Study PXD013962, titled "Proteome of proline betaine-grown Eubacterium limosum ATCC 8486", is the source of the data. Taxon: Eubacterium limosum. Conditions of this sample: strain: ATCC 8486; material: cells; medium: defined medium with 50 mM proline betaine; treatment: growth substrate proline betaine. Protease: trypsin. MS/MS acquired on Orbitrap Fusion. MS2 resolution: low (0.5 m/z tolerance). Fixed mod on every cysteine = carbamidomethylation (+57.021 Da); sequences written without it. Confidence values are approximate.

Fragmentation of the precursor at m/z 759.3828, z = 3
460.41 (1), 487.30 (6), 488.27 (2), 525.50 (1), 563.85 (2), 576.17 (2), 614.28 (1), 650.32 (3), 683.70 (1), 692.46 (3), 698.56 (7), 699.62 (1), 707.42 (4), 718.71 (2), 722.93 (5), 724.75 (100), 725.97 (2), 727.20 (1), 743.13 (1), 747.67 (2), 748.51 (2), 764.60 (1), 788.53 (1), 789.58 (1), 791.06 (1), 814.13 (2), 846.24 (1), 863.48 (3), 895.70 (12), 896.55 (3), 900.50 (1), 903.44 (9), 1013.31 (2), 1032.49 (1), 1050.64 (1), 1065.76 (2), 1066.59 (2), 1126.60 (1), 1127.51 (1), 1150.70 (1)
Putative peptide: VIDFLSGHSAVTWVNYPDQK
ID confidence: fairly high, 90%
Alternatives: none
Modifications: none
Elemental formula: C105H154N26O31
Error: -0.3 ppm
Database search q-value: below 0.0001
Measured neutral mass: 2275.127 Da
Order not shown by the fragments: V1-W13, V14-N15, P17-Q19
Labelled peaks:
460.41 1 ?
487.30 6 y4
488.27 2 y4 M+1
525.50 1 ?
563.85 2 ?
576.17 2 ?
614.28 1 ?
650.32 3 y5
683.70 1 ?
692.46 3 ?
698.56 7 b13-H2O 2+
699.62 1 ?
707.42 4 b13 2+
718.71 2 ?
722.93 5 ?
724.75 100 ?
725.97 2 ?
727.20 1 ?
743.13 1 ?
747.67 2 ?
748.51 2 ?
764.60 1 ?
788.53 1 ?
789.58 1 ?
791.06 1 ?
814.13 2 b15 2+
846.24 1 ?
863.48 3 y7
895.70 12 b16 2+
896.55 3 ?
900.50 1 ?
903.44 9 ?
1013.31 2 ?
1032.49 1 ?
1050.64 1 ?
1065.76 2 b19 2+
1066.59 2 ?
1126.60 1 ?
1127.51 1 ?
1150.70 1 ?